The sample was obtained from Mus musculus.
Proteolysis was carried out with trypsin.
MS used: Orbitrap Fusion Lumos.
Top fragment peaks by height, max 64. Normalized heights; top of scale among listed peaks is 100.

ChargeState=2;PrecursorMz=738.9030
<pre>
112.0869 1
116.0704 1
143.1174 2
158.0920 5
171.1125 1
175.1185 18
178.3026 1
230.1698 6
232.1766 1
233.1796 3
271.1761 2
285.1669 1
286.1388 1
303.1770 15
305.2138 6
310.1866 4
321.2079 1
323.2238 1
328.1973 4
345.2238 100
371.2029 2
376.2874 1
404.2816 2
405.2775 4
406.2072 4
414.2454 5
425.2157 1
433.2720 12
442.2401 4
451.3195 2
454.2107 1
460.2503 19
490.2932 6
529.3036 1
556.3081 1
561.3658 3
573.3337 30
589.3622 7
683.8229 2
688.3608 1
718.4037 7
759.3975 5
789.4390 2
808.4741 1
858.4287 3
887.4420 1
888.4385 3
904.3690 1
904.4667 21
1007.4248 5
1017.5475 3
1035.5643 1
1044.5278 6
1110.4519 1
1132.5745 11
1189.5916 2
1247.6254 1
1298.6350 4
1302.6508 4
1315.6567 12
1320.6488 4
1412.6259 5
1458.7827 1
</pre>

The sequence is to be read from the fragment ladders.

In neutral form, the 2+ precursor at m/z 738.9030 has a mass of 1475.791 Da.

y-ion series, C-terminus onward, starting at 19.018 (water plus a proton):
y1 175.1185: +156.1007 = R
y3 345.2238: +170.1053 = tentatively A + V, or G + L/I, order unknown
y4 460.2503: +115.0265 = tentatively D
y5 573.3337: +113.0834 = L/I
y6 688.3608: +115.0271 = D
y7 759.3975: +71.0367 = A
y8 888.4385: +129.0410 = E
y? 1044.5278: +156.0893 = tentatively R, or G + V, order unknown
Intact peptide (MH+) less the final y ion: 432.27 = Q with the terminal +304.21

We read the b series from the N-terminus, starting from a proton (1.007):
b1 433.2720: +432.2647 = Q with the terminal +304.21
b2 490.2932: +57.0212 = G
b3 589.3622: +99.0690 = V
b4 718.4037: +129.0415 = E
b5 789.4390: +71.0353 = A
b6 904.4667: +115.0277 = D
b7 1017.5475: +113.0808 = L/I
b8 1132.5745: +115.0270 = tentatively D
b9 1189.5916: +57.0171 = G
(MH+ - H2O) less the final b ion: 269.20 = tentatively L/I + R, order unknown

Given the precursor mass, the b ion at 1189.5916 and the y ion at 175.1185 break bonds that are 113.10 apart: L/I

Combined: (tmtpro)-QGVEADL[115.0270 Da]GLR. These steps give only the mass of each gap. L = Leu or Ile.

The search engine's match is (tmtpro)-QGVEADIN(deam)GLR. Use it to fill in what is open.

Gap 115.0270 -> N(deam) (115.027)
Its calculated mass is 1475.790 Da, and the precursor gives 1475.791.

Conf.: 0.99
Marked peaks: {"imm. R-NH3": 112.0869, "internal GL-CO": 143.1174, "y_1-NH3": 158.0920, "internal GL": 171.1125, "y_1": 175.1185, "y_2-NH3": 271.1761, "internal GVE": 286.1388, "tag ion": 305.2138, "y_3-NH3": 328.1973, "y_3": 345.2238, "a_1": 405.2775, "b_1": 433.2720, "y_4-H2O": 442.2401, "y_4": 460.2503, "b_2": 490.2932, "y_5-NH3": 556.3081, "a_3": 561.3658, "y_5": 573.3337, "b_3": 589.3622, "y_6": 688.3608, "b_4": 718.4037, "y_7": 759.3975, "b_5": 789.4390, "b_6-NH3": 887.4420, "y_8": 888.4385, "b_6": 904.4667, "b_7": 1017.5475, "y_10": 1044.5278, "b_8": 1132.5745, "b_9": 1189.5916}